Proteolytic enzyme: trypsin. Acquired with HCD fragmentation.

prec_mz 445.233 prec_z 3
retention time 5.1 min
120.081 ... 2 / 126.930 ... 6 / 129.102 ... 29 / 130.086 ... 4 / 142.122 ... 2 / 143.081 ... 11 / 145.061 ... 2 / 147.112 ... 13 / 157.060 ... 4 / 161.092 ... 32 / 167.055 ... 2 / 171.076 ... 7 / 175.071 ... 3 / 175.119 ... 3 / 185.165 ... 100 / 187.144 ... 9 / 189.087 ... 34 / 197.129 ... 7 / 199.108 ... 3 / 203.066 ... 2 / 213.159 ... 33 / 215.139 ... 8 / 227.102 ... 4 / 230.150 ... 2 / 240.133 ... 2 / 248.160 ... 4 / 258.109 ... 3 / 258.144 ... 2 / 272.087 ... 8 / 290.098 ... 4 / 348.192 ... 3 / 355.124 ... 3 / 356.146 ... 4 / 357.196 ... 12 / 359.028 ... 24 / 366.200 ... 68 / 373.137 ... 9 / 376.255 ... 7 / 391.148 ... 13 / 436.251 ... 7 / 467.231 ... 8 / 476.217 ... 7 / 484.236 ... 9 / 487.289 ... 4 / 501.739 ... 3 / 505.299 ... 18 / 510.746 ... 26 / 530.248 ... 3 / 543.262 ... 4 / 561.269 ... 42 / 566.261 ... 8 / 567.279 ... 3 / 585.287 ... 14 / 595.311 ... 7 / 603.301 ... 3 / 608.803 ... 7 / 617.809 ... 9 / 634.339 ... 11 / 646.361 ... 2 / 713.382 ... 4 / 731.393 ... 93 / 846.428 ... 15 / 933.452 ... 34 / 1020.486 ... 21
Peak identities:
y1 +K	147.112
y2 +T	248.160
y3 +K	376.255
y4 +E	505.299
y5 +E	634.339
y6 +P	731.393
y6++	366.200
y7 +D	846.428
y8 +S	933.452
y8++	467.231
y9 +S	1020.486
y9++	510.746
y10++ +T	561.269
y11++ +L	617.809
b2 +VL	213.159
b6	603.301
y1-H2O	129.102
y1-NH3	130.086
y2-H2O	230.150
y4-H2O	487.289
y6-H2O	713.382
y6-H2O++	357.196
y9-H2O++	501.739
y11-H2O++	608.803
b6-H2O	585.287
a2	185.165
internal-SS-H2O	157.060
internal-TS-CO	161.092
internal-TS-H2O	171.076
internal-SS	175.071
internal-LT-CO	187.144
internal-TS	189.087
internal-LT-H2O	197.129
internal-PE-CO	199.108
internal-SD	203.066
internal-LT	215.139
internal-PE	227.102
internal-EK-H2O	240.133
internal-EK	258.144
internal-SSD-H2O	272.087
internal-SSD	290.098
internal-PEE	356.146
internal-TSSD	391.148
internal-PEEK	484.236
Proposed peptide: VLTSSDPEEKTK
Probability correct: 0.99
PTMs: none; Chemical formula: C56H96N14O23; Explained intensity: 87%; Backbone bonds with an ion: 11 of 11; Observed mass: 1332.677 Da; Order taken from the database: none